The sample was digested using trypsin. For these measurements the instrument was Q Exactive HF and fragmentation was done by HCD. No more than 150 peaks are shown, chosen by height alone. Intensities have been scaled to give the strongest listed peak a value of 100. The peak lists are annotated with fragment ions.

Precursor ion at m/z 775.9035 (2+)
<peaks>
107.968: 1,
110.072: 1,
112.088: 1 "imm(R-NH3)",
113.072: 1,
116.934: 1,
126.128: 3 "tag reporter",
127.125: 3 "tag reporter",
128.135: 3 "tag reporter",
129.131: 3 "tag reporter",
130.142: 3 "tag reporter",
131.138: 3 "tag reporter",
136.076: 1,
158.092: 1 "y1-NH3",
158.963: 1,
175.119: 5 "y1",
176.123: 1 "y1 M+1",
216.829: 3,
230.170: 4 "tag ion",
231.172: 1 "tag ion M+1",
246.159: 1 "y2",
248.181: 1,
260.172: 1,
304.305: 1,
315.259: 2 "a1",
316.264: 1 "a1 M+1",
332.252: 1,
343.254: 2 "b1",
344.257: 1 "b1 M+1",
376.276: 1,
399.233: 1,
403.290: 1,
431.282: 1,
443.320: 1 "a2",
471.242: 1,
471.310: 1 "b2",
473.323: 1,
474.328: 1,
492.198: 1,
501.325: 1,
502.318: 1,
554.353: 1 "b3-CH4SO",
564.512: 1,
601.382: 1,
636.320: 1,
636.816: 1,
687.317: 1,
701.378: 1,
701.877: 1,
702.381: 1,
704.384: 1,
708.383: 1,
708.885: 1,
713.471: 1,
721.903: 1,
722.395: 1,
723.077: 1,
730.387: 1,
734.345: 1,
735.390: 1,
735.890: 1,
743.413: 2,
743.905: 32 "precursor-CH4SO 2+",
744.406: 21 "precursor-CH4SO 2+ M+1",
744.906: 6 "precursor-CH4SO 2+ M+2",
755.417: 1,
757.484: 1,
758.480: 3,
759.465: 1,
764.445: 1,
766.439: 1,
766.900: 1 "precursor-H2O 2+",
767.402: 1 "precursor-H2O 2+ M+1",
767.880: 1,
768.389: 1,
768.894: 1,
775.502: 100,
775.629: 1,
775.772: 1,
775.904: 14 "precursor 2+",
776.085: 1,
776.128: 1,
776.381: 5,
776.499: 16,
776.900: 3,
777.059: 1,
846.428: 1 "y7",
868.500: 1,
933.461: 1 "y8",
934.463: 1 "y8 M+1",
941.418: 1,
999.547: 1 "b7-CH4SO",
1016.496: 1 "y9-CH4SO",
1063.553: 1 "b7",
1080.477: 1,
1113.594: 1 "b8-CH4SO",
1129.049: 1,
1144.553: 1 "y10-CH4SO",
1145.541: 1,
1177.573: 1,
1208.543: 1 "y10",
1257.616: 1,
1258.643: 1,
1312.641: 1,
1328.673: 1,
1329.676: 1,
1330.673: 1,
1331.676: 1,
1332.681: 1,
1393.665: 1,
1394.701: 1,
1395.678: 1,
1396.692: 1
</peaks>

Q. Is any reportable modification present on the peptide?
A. Modified: yes (a TMT 6/10/11-plex tag on the N-terminus and oxidation on M3).

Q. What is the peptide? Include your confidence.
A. {"(tmt)-IQM(ox)SNLMNQAR": "almost certain"}

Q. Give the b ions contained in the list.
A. b1, b2 and b7.

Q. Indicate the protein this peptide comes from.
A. V-type proton ATPase subunit E 1 (Atp6v1e1, Q6PCU2), residues 70 to 80.